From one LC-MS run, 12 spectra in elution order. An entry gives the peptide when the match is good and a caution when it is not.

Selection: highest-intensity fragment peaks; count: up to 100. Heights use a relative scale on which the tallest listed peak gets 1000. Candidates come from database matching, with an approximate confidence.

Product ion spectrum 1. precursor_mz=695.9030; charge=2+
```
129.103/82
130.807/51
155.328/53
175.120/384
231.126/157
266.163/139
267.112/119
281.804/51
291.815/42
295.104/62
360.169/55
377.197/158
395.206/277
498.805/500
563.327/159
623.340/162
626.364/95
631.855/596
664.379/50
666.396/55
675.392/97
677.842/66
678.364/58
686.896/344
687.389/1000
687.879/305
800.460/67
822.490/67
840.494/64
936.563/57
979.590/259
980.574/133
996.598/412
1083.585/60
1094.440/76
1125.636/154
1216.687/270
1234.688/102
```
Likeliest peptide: KHEPVGIGRLER (confidence 0.90)
Chemical formula: C60H103N21O17; Intensity explained: 68%; Precursor neutral mass: 1389.791 Da
Ions assigned: 175.120 -> y1, 996.598 -> y9, 498.805 -> y9^2, 1125.636 -> y10, 563.327 -> y10^2, 631.855 -> y11^2, 266.163 -> b2, 395.206 -> b3, 1216.687 -> b11, 623.340 -> y11-NH3^2, 377.197 -> b3-H2O, 686.896 -> parent-H2O^2, 687.389 -> parent-NH3^2, 267.112 -> internal-HE

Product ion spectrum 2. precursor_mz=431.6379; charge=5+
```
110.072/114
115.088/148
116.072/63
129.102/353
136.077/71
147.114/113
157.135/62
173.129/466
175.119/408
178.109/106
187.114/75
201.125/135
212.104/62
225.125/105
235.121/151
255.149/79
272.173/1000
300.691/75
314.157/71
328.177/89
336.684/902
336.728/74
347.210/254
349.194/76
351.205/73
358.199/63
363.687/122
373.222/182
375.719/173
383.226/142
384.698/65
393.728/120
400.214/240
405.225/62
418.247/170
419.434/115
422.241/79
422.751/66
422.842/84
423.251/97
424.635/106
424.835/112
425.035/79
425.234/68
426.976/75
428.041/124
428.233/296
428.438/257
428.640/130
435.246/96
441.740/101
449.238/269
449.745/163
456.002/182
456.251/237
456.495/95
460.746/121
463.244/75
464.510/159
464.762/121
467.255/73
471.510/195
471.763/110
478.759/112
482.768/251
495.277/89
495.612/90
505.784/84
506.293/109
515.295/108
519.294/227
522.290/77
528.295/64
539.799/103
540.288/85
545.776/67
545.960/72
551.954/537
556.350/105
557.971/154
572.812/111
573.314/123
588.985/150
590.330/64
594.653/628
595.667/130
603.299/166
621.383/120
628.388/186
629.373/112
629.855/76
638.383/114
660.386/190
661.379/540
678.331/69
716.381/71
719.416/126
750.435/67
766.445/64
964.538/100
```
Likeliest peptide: PRFRDPQLTSRPSDKTPR (confidence 0.99)
Chemical formula: C92H152N32O28; Intensity explained: 35%; Precursor neutral mass: 2153.153 Da
Ions assigned: 175.119 -> y1, 272.173 -> y2, 373.222 -> y3, 187.114 -> y3^2, 478.759 -> y8^2, 522.290 -> y9^2, 572.812 -> y10^2, 336.684 -> b5^2, 449.238 -> b7^2, 505.784 -> b8^2, 400.214 -> b10^3, 551.954 -> b14^3, 594.653 -> b15^3, 255.149 -> y2-NH3, 178.109 -> y3-H2O^2, 383.226 -> b3-H2O, 428.041 -> parent-H2O^5, 428.233 -> parent-NH3^5, 573.314 -> y10^2 13C

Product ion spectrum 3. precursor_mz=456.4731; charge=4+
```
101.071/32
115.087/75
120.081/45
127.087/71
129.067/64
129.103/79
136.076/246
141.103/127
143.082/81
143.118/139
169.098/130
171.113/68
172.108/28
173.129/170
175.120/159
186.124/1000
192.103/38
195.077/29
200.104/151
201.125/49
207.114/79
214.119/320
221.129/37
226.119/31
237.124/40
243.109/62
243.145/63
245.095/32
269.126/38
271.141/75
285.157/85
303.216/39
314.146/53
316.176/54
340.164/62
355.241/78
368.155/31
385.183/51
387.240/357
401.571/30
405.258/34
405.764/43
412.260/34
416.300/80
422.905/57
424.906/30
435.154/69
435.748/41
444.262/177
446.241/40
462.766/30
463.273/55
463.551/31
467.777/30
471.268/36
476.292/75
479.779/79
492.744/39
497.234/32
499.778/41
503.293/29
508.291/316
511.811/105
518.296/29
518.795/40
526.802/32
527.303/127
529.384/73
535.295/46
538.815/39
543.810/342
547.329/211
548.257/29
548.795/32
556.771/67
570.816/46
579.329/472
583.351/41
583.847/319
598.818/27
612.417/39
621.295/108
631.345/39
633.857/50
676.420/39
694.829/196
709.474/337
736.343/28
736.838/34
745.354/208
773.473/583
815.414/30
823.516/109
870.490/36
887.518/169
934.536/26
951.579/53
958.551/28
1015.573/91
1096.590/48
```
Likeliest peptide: VAYTFEQHTDYHRR (confidence 0.99)
Chemical formula: C81H115N25O24; Intensity explained: 15%; Precursor neutral mass: 1821.863 Da
Ions assigned: 175.120 -> y1, 631.345 -> y4, 316.176 -> y4^2, 492.744 -> y7^2, 556.771 -> y8^2, 621.295 -> y9^2, 694.829 -> y10^2, 463.551 -> y10^3, 745.354 -> y11^2, 497.234 -> y11^3, 171.113 -> b2, 548.257 -> y8-NH3^2, 736.343 -> y11-H2O^2, 736.838 -> y11-NH3^2, 143.118 -> a2, 101.071 -> immonium Q, 120.081 -> immonium F, 136.076 -> immonium Y

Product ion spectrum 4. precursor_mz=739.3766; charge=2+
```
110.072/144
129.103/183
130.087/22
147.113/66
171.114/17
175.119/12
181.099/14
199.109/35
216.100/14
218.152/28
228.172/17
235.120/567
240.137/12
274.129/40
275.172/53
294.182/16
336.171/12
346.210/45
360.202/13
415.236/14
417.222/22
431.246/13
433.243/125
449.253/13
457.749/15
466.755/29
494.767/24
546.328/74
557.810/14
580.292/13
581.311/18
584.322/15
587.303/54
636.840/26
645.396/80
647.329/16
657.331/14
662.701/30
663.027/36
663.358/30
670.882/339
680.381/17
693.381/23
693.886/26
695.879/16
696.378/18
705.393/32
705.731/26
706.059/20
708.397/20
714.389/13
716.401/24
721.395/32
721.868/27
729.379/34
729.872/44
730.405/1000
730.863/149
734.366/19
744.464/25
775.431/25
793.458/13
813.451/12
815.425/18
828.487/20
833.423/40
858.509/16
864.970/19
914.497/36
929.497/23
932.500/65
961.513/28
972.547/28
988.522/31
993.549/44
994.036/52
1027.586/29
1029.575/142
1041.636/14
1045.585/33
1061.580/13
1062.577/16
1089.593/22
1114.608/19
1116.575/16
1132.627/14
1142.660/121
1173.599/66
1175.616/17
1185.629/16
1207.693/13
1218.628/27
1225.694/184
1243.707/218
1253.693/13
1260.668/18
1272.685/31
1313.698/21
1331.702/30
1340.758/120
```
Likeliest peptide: QMEKWKEELEK (confidence 0.90)
Chemical formula: C65H104N16O21S; Intensity explained: 10%; Precursor neutral mass: 1476.739 Da
Ions assigned: 147.113 -> y1, 647.329 -> y5, 775.431 -> y6, 961.513 -> y7, 1089.593 -> y8, 1218.628 -> y9, 129.103 -> y1-H2O, 130.087 -> y1-NH3, 730.863 -> parent-NH3^2
Probable co-eluting peptide: VKKEETIIVGGAGSQDKINAR/3 at m/z 738.42, with 175.119 -> y1, 228.172 -> b2, 360.202 -> y3, 828.487 -> b7, 988.522 -> y9, 1116.575 -> y11, 1173.599 -> y12

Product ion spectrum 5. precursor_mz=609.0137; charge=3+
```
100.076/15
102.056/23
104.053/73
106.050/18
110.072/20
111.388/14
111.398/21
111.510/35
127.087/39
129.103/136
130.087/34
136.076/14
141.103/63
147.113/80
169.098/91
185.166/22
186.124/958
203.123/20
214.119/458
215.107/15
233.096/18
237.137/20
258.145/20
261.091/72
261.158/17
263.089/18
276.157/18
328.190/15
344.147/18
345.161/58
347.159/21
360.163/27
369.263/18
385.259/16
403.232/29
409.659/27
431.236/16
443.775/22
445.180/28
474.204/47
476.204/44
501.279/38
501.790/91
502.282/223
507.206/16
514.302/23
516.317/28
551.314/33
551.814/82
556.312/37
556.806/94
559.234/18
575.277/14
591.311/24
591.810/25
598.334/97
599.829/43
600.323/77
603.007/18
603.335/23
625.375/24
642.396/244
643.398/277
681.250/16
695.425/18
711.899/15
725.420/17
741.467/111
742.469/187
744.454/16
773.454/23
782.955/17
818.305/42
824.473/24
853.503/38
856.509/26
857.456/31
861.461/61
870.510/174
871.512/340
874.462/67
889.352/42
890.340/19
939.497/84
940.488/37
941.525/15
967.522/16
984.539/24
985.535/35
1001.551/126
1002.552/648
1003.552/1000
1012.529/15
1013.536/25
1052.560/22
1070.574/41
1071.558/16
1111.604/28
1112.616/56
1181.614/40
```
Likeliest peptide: VIRPATGEDLEKIAANK (confidence 0.90)
Chemical formula: C79H137N23O26; Intensity explained: 14%; Precursor neutral mass: 1824.019 Da
Ions assigned: 147.113 -> y1, 261.158 -> y2, 403.232 -> y4, 516.317 -> y5, 773.454 -> y7, 443.775 -> y8^2, 1001.551 -> y9, 501.279 -> y9^2, 369.263 -> b3, 695.425 -> b7, 824.473 -> b8, 939.497 -> b9, 1052.560 -> b10, 1181.614 -> b11, 591.311 -> b11^2, 711.899 -> b13^2, 129.103 -> y1-H2O, 130.087 -> y1-NH3, 984.539 -> y9-NH3, 1112.616 -> y10-H2O, 556.806 -> y10-H2O^2, 185.166 -> a2, 603.007 -> parent-H2O^3, 603.335 -> parent-NH3^3, 102.056 -> immonium E, 591.810 -> b11^2 13C
Probable co-eluting peptide: NVMEVPRLEK/2 at m/z 607.83, with 214.119 -> b2, 276.157 -> y2, 345.161 -> b3, 474.204 -> b4, 642.396 -> y5, 741.467 -> y6, 870.510 -> y7

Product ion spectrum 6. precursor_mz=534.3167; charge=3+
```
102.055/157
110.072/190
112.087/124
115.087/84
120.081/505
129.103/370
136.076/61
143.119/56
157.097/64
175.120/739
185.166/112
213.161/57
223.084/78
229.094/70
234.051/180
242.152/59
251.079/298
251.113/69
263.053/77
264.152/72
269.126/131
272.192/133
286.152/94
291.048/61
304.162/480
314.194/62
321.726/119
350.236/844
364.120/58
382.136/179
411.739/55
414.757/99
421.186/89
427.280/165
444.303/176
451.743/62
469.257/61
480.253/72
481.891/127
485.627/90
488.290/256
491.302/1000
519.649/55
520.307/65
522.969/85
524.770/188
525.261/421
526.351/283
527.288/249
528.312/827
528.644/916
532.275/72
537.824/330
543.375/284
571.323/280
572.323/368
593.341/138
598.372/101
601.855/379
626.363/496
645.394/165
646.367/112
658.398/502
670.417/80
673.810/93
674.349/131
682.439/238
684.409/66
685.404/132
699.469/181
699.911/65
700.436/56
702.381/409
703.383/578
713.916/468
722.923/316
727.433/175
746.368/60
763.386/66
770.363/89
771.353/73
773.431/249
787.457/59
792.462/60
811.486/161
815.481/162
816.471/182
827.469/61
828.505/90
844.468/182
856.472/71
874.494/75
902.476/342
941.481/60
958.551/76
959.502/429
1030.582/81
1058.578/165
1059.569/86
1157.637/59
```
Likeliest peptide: ERIQVFEGVVIRR (confidence 0.99)
Chemical formula: C71H121N23O19; Intensity explained: 62%; Precursor neutral mass: 1599.928 Da
Ions assigned: 175.120 -> y1, 444.303 -> y3, 543.375 -> y4, 272.192 -> y4^2, 321.726 -> y5^2, 699.469 -> y6, 350.236 -> y6^2, 828.505 -> y7, 414.757 -> y7^2, 488.290 -> y8^2, 537.824 -> y9^2, 601.855 -> y10^2, 658.398 -> y11^2, 491.302 -> y12^3, 286.152 -> b2, 527.288 -> b4, 264.152 -> b4^2, 626.363 -> b5, 773.431 -> b6, 902.476 -> b7, 451.743 -> b7^2, 959.502 -> b8, 480.253 -> b8^2, 1058.578 -> b9, 1157.637 -> b10, 713.916 -> b12^2, 314.194 -> y2-NH3, 427.280 -> y3-NH3, 526.351 -> y4-NH3, 682.439 -> y6-NH3, 811.486 -> y7-NH3, 958.551 -> y8-NH3, 593.341 -> y10-NH3^2, 269.126 -> b2-NH3, 941.481 -> b8-H2O, 102.055 -> a1, 598.372 -> a5, 528.312 -> parent-H2O^3, 528.644 -> parent-NH3^3, 129.103 -> internal-GV-CO, 157.097 -> internal-GV, 185.166 -> internal-VI-CO, 213.161 -> internal-VI, 242.152 -> internal-IQ, 112.087 -> immonium R-NH3, 120.081 -> immonium F

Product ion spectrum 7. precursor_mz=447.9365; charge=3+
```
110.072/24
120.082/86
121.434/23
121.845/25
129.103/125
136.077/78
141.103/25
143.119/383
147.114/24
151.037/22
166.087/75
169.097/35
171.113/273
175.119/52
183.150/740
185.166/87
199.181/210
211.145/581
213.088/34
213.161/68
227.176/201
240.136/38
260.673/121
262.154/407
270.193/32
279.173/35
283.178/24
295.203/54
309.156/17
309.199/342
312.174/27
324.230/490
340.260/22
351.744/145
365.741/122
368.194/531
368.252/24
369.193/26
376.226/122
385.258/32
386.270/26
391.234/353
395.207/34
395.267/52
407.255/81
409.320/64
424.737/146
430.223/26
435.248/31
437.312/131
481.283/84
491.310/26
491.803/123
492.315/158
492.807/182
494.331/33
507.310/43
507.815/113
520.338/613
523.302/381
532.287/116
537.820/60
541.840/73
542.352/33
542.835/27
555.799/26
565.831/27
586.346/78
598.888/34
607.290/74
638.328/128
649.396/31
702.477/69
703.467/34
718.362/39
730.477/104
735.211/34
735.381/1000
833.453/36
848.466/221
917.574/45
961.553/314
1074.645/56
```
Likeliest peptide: VAPILLPDYRGK (confidence 0.99)
Chemical formula: C63H104N16O16; Intensity explained: 49%; Precursor neutral mass: 1340.788 Da
Ions assigned: 147.114 -> y1, 523.302 -> y4, 262.154 -> y4^2, 638.328 -> y5, 735.381 -> y6, 368.194 -> y6^2, 848.466 -> y7, 424.737 -> y7^2, 961.553 -> y8, 481.283 -> y8^2, 1074.645 -> y9, 537.820 -> y9^2, 586.346 -> y10^2, 391.234 -> y10^3, 171.113 -> b2, 494.331 -> b5, 129.103 -> y1-H2O, 718.362 -> y6-NH3, 143.119 -> a2, 324.230 -> internal-PIL, 340.260 -> internal-ILL, 395.267 -> internal-APIL, 437.312 -> internal-PILL, 649.396 -> internal-PILLPD, 136.077 -> immonium Y

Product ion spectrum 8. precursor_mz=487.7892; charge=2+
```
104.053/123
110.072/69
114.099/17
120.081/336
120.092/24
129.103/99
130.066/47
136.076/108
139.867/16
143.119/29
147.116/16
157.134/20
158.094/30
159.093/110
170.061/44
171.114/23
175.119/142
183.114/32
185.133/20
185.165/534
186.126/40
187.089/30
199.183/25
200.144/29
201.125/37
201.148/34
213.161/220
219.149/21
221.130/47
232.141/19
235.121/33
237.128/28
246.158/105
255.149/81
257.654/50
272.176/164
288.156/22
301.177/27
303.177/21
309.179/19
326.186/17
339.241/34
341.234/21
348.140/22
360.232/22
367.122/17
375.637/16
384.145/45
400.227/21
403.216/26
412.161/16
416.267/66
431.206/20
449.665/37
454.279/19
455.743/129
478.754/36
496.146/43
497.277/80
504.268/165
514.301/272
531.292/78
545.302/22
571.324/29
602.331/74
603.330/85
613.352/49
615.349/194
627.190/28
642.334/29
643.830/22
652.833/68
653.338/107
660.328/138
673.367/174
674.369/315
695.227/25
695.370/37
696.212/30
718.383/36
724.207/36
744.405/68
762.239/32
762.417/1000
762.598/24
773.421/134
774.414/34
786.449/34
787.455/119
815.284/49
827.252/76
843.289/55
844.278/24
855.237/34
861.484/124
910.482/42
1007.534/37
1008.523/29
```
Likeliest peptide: IVFTPLER (confidence 0.95)
Chemical formula: C46H75N11O12; Intensity explained: 41%; Precursor neutral mass: 973.564 Da
Ions assigned: 175.119 -> y1, 514.301 -> y4, 257.654 -> y4^2, 615.349 -> y5, 762.417 -> y6, 861.484 -> y7, 213.161 -> b2, 360.232 -> b3, 158.094 -> y1-NH3, 497.277 -> y4-NH3, 744.405 -> y6-H2O, 185.165 -> a2, 120.081 -> immonium F

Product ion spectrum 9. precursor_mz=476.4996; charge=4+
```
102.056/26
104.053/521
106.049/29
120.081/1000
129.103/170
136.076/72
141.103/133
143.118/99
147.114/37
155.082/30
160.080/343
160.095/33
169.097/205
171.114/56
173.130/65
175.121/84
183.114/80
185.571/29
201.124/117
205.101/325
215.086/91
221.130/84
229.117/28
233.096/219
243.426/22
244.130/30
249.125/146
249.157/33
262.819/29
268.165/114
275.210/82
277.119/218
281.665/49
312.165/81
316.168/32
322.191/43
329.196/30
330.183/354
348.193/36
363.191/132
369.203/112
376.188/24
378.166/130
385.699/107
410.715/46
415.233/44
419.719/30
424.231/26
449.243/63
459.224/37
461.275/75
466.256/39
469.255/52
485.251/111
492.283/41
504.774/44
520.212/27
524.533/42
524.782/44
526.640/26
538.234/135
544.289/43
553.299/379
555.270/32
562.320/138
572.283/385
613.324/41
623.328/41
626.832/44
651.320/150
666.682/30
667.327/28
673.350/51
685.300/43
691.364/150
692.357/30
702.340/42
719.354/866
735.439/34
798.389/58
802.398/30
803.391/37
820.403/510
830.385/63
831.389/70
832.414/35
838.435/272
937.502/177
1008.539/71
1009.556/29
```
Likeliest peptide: MDKYIFPAVFETGEKK (confidence 0.99)
Chemical formula: C89H135N19O25S; Intensity explained: 42%; Precursor neutral mass: 1901.969 Da
Ions assigned: 147.114 -> y1, 275.210 -> y2, 461.275 -> y4, 562.320 -> y5, 281.665 -> y5^2, 691.364 -> y6, 838.435 -> y7, 419.719 -> y7^2, 937.502 -> y8, 469.255 -> y8^2, 1008.539 -> y9, 504.774 -> y9^2, 553.299 -> y10^2, 369.203 -> y10^3, 626.832 -> y11^2, 538.234 -> b4, 651.320 -> b5, 798.389 -> b6, 129.103 -> y1-H2O, 673.350 -> y6-H2O, 410.715 -> y7-H2O^2, 544.289 -> y10-H2O^2, 623.328 -> a5, 268.165 -> internal-PAV, 316.168 -> internal-FPA, 376.188 -> internal-VFE, 378.166 -> internal-FET, 415.233 -> internal-FPAV, 102.056 -> immonium E, 104.053 -> immonium M, 120.081 -> immonium F, 136.076 -> immonium Y

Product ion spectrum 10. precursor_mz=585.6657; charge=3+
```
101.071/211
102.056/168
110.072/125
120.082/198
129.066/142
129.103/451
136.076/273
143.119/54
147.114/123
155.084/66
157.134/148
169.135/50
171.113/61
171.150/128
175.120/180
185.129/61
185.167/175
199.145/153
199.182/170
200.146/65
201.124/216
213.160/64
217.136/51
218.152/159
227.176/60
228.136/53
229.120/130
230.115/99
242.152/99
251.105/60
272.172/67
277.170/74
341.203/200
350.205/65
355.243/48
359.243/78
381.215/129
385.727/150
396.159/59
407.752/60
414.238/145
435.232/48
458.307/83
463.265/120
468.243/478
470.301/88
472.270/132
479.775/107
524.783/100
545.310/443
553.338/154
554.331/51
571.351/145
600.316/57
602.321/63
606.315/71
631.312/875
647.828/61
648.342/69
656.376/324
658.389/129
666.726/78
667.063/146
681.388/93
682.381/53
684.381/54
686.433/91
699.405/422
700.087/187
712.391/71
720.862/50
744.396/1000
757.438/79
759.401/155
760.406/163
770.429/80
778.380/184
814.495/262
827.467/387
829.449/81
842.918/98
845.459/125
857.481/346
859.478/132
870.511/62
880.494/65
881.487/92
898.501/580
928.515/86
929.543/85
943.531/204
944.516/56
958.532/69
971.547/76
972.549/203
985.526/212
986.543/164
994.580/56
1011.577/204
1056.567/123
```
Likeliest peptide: KVELTQAGAILYSYAK (confidence 0.99)
Chemical formula: C81H131N19O24; Intensity explained: 59%; Precursor neutral mass: 1753.975 Da
Ions assigned: 147.114 -> y1, 218.152 -> y2, 381.215 -> y3, 468.243 -> y4, 631.312 -> y5, 744.396 -> y6, 857.481 -> y7, 928.515 -> y8, 985.526 -> y9, 1056.567 -> y10, 470.301 -> b4, 571.351 -> b5, 699.405 -> b6, 350.205 -> b6^2, 770.429 -> b7, 385.727 -> b7^2, 827.467 -> b8, 414.238 -> b8^2, 898.501 -> b9, 1011.577 -> b10, 129.103 -> y1-H2O, 201.124 -> y2-NH3, 553.338 -> b5-H2O, 277.170 -> b5-H2O^2, 681.388 -> b6-H2O, 682.381 -> b6-NH3, 341.203 -> b6-H2O^2, 880.494 -> b9-H2O, 881.487 -> b9-NH3, 554.331 -> b11-NH3^2, 760.406 -> b14-H2O^2, 870.511 -> a9, 129.066 -> internal-AG, 157.134 -> internal-AI-CO, 185.129 -> internal-AI, 199.182 -> internal-IL-CO, 227.176 -> internal-IL, 229.120 -> internal-VE, 230.115 -> internal-TQ, 242.152 -> internal-GAI, 251.105 -> internal-YS, 101.071 -> immonium Q, 102.056 -> immonium E, 136.076 -> immonium Y

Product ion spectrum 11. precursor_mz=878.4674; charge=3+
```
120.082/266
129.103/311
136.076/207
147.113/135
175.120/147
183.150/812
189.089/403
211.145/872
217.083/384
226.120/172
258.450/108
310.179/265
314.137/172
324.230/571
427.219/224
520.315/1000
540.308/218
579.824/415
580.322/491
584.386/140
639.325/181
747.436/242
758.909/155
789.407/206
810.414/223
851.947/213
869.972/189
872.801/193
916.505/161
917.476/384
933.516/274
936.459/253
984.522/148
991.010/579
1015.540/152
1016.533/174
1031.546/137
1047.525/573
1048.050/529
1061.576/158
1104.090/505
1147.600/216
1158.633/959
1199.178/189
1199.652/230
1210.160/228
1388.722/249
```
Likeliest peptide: SEPIIIFMADKTEPGAWNLPLYK (confidence 0.99)
Chemical formula: C124H189N27O34S; Intensity explained: 80%; Precursor neutral mass: 2632.380 Da
Ions assigned: 147.113 -> y1, 310.179 -> y2, 520.315 -> y4, 747.436 -> y6, 933.516 -> y7, 1061.576 -> y9, 1158.633 -> y10, 579.824 -> y10^2, 1388.722 -> y12, 758.909 -> y13^2, 851.947 -> y15^2, 917.476 -> y16^2, 991.010 -> y17^2, 1047.525 -> y18^2, 1104.090 -> y19^2, 217.083 -> b2, 314.137 -> b3, 427.219 -> b4, 540.308 -> b5, 129.103 -> y1-H2O, 916.505 -> y7-NH3, 984.522 -> b9-H2O, 189.089 -> a2, 872.801 -> parent-NH3^3, 183.150 -> internal-PI-CO, 211.145 -> internal-PI, 226.120 -> internal-PGA, 324.230 -> internal-PII, 584.386 -> internal-PIIIF, 639.325 -> internal-PGAWNL, 120.082 -> immonium F, 136.076 -> immonium Y, 580.322 -> y10^2 13C

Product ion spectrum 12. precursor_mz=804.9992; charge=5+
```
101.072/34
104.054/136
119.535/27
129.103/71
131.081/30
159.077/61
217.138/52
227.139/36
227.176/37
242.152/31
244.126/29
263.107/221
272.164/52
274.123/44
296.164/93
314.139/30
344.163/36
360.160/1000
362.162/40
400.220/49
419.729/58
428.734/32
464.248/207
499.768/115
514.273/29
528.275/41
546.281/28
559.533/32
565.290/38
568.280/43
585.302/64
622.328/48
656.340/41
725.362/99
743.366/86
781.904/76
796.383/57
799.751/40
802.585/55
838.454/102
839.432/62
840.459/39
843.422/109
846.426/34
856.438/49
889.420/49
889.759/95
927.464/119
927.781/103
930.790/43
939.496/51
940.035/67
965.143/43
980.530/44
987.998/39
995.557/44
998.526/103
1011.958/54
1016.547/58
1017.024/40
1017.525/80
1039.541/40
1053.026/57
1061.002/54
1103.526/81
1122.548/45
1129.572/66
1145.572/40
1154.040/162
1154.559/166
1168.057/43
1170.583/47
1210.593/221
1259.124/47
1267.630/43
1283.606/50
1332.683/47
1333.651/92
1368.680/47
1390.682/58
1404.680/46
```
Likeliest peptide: SALQNAASIAAMILTTETLVAEKPEKEKDTGM(+15.99)GGGMPPM(+15.99) (confidence 0.45); or SALQNAASIAAMILTTETLVAEKPEKEKDTGMGGGM(+15.99)PPM(+15.99) (confidence 0.45)
Positional isomers that this scan does not fully resolve.
Precursor neutral mass: 4019.960 Da
Ions assigned for the leading candidate: 263.107 -> y2, 360.160 -> y3, 1061.002 -> y20^2, 1168.057 -> y22^2, 889.420 -> y25^3, 1122.548 -> y32^3, 159.077 -> b2, 272.164 -> b3, 400.220 -> b4, 585.302 -> b6, 656.340 -> b7, 743.366 -> b8, 998.526 -> b11, 1129.572 -> b12, 980.530 -> b28^3, 296.164 -> y3-CH4SO, 568.280 -> b6-NH3, 725.362 -> b8-H2O, 838.454 -> b9-H2O, 839.432 -> b9-NH3, 131.081 -> a2, 227.176 -> internal-IL, 242.152 -> internal-LQ, 274.123 -> internal-AAM, 101.072 -> immonium Q, 104.054 -> immonium M, 889.759 -> y25^3 13C

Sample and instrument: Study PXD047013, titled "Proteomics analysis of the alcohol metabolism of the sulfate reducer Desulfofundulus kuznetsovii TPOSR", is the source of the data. Species sampled: Desulfofundulus sp. TPOSR. Digestion enzyme: trypsin. For these measurements the instrument was Orbitrap Exploris 480 and fragmentation was done by HCD.